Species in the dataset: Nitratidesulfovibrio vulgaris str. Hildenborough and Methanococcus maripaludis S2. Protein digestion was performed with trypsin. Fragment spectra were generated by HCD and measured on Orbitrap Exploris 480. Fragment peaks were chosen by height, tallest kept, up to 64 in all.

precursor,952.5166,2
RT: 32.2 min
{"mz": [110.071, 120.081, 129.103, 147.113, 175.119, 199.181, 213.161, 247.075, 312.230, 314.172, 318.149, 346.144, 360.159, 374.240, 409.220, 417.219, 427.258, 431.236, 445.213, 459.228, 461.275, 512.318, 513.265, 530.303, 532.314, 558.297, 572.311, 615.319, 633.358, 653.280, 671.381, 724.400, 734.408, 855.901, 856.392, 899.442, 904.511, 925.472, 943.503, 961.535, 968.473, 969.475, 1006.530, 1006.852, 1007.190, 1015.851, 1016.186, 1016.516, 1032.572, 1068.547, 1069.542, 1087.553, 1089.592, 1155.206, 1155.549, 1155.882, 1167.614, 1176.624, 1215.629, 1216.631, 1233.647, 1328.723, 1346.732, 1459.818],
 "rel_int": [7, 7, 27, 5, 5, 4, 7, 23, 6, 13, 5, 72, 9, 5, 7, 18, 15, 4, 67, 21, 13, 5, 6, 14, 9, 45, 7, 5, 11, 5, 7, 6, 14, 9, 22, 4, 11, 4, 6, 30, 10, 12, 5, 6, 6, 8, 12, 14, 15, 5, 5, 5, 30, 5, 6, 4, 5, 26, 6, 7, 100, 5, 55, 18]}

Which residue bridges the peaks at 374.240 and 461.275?
Gap 87.035: serine (S), residue mass 87.032.

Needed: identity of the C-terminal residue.
Lysine (K).

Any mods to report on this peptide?
Modifications to report: none.

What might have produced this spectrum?
MDVVIIGSGAGGLTTASNIK, probability 99%

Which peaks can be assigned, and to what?
- y14, 1233.647
- b3, 346.144
- b4, 445.213
- y15, 1346.732
- b5, 558.297
- y10, 961.535
- y12, 1089.592
- y1-H2O, 129.103
- y13, 1176.624
- b2, 247.075
- y16, 1459.818
- a4, 417.219
- internal DVVI, 427.258
- y11, 1032.572
- a5, 530.303
- y7, 734.408
- internal DVV, 314.172
- y4, 461.275
- y9, 904.511
- y6, 633.358
- y5, 532.314
- y14-NH3, 1216.631
- b6, 671.381
- internal VI, 213.161
- y14-H2O, 1215.629
- b10, 943.503
- internal VVI, 312.230
- y1, 147.113
- y3, 374.240
- a3, 318.149
- y15-H2O, 1328.723